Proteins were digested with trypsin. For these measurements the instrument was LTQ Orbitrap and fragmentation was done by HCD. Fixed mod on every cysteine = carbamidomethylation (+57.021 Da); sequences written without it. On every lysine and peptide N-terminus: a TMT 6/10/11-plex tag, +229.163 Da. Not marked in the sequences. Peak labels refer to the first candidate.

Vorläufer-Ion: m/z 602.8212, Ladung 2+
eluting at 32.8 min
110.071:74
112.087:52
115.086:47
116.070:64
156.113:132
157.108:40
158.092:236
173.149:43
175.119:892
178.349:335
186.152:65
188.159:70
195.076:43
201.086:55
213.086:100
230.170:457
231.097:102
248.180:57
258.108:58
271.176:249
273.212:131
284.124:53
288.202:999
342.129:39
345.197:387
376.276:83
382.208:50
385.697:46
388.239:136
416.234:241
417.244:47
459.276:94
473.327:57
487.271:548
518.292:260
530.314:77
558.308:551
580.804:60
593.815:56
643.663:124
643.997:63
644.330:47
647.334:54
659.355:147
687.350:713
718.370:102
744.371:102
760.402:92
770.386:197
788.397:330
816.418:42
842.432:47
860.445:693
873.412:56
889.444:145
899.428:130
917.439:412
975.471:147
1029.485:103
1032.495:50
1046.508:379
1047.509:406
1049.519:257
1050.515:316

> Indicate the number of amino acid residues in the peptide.
Residues: 9.

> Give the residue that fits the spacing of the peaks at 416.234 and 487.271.
Gap: 71.037 | Match: alanine (A) | Residue mass: 71.037

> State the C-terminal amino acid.
R, arginine.

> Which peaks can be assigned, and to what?
175.12 y1 | 288.20 y2 | 417.24 y3 | 518.29 y4 | 647.33 y5 | 718.37 y6 | 860.45 y8 | 345.20 b1 | 416.23 b2 | 487.27 b3 | 558.31 b4 | 687.35 b5 | 788.40 b6 | 917.44 b7 | 157.11 y1-H2O | 158.09 y1-NH3 | 271.18 y2-NH3 | 842.43 y8-H2O | 770.39 b6-H2O | 899.43 b7-H2O | 388.24 a2 | 459.28 a3 | 530.31 a4 | 659.36 a5 | 760.40 a6 | 889.44 a7 | 593.82 precursor-H2O 2+ | 201.09 internal-AE | 213.09 internal-ET-H2O | 231.10 internal-ET | 112.09 R-NH3 immonium | 230.17 cleaved tag

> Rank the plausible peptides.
{"DAAAETELR": "99%"}